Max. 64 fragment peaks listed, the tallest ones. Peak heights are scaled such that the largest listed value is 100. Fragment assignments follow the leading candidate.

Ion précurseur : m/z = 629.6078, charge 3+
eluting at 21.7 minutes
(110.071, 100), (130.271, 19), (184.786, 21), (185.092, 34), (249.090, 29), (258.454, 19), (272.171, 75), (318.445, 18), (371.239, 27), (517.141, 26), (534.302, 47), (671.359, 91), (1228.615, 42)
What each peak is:
110.071,Imm-H
249.090,a2
272.171,y2
371.239,y3
534.302,y4
671.359,y5
Candidate sequences: {"M[Oxidation]ENENTNTEHHYVPR": 0.90}
Modified residues: oxidation on M1
Formula: C77H115N25O29S
Mass error: +0.1 ppm
Intensity explained: 67%
Bond coverage: 4 of 14
From protein: Glutamate synthase (NADPH), homotetrameric (HMPREF9195_00911, A0AA87TGR8)

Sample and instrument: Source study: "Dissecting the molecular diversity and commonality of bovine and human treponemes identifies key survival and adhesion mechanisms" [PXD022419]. The sample: material: cell pellet. Digestion of the proteins employed trypsin. Spectra were acquired on Q Exactive.